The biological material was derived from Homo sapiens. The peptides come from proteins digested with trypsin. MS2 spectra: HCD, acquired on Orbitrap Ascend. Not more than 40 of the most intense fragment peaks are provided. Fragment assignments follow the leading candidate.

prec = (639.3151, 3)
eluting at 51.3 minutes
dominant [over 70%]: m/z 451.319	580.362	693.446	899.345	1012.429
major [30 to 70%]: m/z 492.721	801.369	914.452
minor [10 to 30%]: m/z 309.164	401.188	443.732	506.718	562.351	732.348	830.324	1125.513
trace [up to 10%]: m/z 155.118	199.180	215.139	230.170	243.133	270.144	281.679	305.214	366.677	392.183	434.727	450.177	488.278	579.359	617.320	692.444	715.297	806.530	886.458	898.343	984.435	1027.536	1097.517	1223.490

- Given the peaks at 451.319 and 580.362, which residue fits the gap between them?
  Here the gap is 129.043, a match for glutamate (E) with its residue mass of 129.043.

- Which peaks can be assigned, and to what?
  451.319 → y1 +K(+304.21)
580.362 → y2 +E
693.446 → y3 +L
806.530 → y4 +I
715.297 → b3 +(+304.21)-S(+79.97)NE
830.324 → b4 +D
1223.490 → b7 +S(+79.97)LI
562.351 → y2-18
281.679 → y2-18^2
488.278 → b2-98
617.320 → b3-98
732.348 → b4-98
899.345 → b5-98
1012.429 → b6-98
1125.513 → b7-98
215.139 → LE-28 internal
243.133 → LE internal
305.214 → intact tag

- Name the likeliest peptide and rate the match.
  (+304.21)-S(+79.97)NEDS(+79.97)LILEK(+304.21) (secure, 99%)

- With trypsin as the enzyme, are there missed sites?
  Zero missed sites.